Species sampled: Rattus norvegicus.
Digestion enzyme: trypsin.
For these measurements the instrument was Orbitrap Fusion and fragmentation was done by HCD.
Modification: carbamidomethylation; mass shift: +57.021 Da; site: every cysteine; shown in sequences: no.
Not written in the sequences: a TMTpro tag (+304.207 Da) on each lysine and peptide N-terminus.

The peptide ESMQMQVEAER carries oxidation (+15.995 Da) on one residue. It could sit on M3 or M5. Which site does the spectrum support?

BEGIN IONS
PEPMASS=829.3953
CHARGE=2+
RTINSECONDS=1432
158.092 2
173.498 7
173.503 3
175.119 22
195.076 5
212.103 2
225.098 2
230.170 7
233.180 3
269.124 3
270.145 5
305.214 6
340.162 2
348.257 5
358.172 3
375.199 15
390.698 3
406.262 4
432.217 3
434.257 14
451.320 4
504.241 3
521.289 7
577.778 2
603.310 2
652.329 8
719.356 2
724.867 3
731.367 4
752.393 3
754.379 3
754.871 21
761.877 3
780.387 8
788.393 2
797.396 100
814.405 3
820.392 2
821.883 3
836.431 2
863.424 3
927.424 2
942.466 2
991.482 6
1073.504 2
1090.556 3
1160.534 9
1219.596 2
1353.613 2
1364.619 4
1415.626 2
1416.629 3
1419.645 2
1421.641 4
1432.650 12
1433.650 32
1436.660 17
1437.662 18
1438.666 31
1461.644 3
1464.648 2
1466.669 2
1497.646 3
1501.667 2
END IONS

The modification is placed on M5, which gives ESMQM(+15.99)QVEAER. The site that agrees with b3 at 652.329 and b4 at 780.387 is M5 and not M3.

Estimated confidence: 99%
Fragment matches:
- 175.119: y1
- 375.199: y3
- 504.241: y4
- 603.310: y5
- 731.367: y6
- 434.257: b1
- 521.289: b2
- 652.329: b3
- 780.387: b4
- 927.424: b5
- 158.092: y1-NH3
- 358.172: y3-NH3
- 814.405: y7-CH4SO
- 942.466: y8-CH4SO
- 1073.504: y9-CH4SO
- 1160.534: y10-CH4SO
- 863.424: b5-CH4SO
- 991.482: b6-CH4SO
- 1090.556: b7-CH4SO
- 1219.596: b8-CH4SO
- 406.262: a1
- 752.393: a4
- 797.396: p-CH4SO 2+
- 820.392: p-H2O 2+
- 305.214: intact tag